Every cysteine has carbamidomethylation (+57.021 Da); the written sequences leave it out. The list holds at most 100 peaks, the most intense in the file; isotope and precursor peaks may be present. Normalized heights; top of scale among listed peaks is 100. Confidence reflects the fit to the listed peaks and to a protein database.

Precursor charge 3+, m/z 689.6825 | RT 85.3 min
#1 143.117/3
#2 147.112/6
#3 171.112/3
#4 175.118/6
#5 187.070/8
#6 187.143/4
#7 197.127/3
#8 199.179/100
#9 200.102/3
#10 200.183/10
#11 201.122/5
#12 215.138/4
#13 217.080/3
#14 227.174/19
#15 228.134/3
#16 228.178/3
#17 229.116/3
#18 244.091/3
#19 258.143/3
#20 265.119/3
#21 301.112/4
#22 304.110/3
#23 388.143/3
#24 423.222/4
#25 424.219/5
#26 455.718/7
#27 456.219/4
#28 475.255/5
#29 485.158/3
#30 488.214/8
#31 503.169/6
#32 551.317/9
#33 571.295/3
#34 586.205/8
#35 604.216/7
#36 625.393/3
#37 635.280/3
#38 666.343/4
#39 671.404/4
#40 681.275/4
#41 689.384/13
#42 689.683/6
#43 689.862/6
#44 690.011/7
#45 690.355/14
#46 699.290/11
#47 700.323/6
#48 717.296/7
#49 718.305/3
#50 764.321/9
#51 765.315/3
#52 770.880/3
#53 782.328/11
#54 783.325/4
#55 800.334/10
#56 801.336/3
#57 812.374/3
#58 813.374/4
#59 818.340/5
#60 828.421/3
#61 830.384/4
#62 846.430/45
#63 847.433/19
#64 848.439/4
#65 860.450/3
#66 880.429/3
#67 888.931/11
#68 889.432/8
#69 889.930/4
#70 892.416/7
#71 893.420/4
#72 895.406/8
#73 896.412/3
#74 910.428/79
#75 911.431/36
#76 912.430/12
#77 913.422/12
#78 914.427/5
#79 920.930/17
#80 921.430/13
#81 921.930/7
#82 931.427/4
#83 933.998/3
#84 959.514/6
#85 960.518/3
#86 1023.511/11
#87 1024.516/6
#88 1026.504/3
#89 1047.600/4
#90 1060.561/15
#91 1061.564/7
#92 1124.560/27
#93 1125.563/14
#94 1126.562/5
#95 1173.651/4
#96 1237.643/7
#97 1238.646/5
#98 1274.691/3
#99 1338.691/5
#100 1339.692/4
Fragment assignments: 199.179 a2, 910.428 y7, 846.430 y7-CH4SO, 911.431 y7 M+1, 1124.560 y9, 227.174 b2, 847.433 y7-CH4SO M+1, 920.930 y17 2+, 1060.561 y9-CH4SO, 1125.563 y9 M+1, 921.430 y17 2+ M+1, 912.430 y7 M+2, 1023.511 y8, 888.931 y17-CH4SO 2+, 200.183 a2 M+1, 551.317 y4, 764.321 PM[Oxidation]DKFE internal, 187.070 GE internal, 889.432 y17-CH4SO 2+ M+1, 488.214 PM[Oxidation]DK internal, 892.416 y16 2+, 455.718 y7 2+, 1237.643 y10, 1061.564 y9-CH4SO M+1, 921.930 y17 2+ M+2, 690.011 prec 3+ M+1, 1024.516 y8 M+1, 147.112 y1, 959.514 y8-CH4SO, 689.683 prec 3+, 1338.691 y11, 1126.562 y9 M+2, 1238.646 y10 M+1, 187.143 TI-CO internal, 423.222 y3, 889.930 y17-CH4SO 2+ M+2, 215.138 TI internal, 848.439 y7-CH4SO M+2, 456.219 y7 2+ M+1, 830.384 b9, 301.112 GGGE internal, 813.374 y6, 666.343 y5, 1339.692 y11 M+1, 1173.651 y10-CH4SO, 1026.504 b11-H2O, 197.127 TI-H2O internal, 258.143 y2-H2O, 770.880 y13 2+, 960.518 y8-CH4SO M+1, 812.374 b9-H2O, 1274.691 y11-CH4SO, 244.091 GGE internal, 635.280 PM[Oxidation]DKF internal, 143.117 IG-CO internal, 171.112 IG internal, 217.080 ES internal, 228.178 b2 M+1, 304.110 SDT internal, 228.134 IGG internal
Putative peptide: LIGGGESDTITIPM[Oxidation]DKFEK
Confidence: confident, 99%
Alternatives: none in contention
Modified residues: oxidation on M14 | Chemical formula: C90H147N21O32S | Theoretical neutral mass: 2066.0242 Da | Intensity explained: 74% | Bond coverage: 13 of 18 | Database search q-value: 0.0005 | Measured neutral mass: 2066.026 Da

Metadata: Cleavage enzyme: trypsin. Recorded with HCD fragmentation (instrument: Q Exactive Plus).